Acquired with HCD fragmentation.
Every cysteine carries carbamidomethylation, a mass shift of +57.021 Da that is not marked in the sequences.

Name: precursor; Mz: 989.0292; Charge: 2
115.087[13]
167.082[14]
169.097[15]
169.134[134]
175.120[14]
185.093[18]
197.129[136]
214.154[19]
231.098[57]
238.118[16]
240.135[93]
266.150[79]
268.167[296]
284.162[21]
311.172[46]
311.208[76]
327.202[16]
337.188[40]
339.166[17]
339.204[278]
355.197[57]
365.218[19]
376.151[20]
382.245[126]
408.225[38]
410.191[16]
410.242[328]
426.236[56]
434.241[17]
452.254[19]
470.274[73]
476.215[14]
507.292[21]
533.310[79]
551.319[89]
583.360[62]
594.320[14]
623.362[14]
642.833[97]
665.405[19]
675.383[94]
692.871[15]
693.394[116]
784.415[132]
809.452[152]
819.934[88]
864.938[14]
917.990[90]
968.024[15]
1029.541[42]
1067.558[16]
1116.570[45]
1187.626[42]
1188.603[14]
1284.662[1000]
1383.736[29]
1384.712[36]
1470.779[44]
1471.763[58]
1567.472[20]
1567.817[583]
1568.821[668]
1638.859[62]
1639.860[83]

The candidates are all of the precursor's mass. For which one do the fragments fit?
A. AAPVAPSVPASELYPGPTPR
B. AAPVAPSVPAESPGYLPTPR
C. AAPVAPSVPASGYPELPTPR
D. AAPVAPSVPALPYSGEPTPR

AAPVAPSVPASGYPELPTPR, listed as C. Matching the b and y ions to the spectrum gives 20 for A, 20 for B, 22 for C and 19 for D.

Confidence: very high
Ions assigned:
1284.662: y12
1568.821: y15 isotope
1567.817: y15
410.242: b5
268.167: internal APV
339.204: b4
809.452: y7
197.129: internal PV
169.134: internal PV-CO
784.415: y15++
382.245: a5
693.394: b8
642.833: y12++
675.383: b8-H2O
240.135: b3
917.990: y18++
551.319: internal PVAPSV
819.934: y16++
1639.860: y16 isotope
266.150: internal PSV-H2O
311.208: a4
470.274: y4
583.360: y5
1638.859: y16
355.197: internal VAPS
1116.570: y10
1470.779: y14
1187.626: y11
1029.541: y9
1383.736: y13
507.292: b6
284.162: internal PSV
665.405: a8
452.254: internal PVAPS
365.218: internal PVAP
185.093: internal PS
169.097: internal AP
476.215: internal PASGY
167.082: internal PS-H2O
594.320: b7
175.120: y1
115.087: a2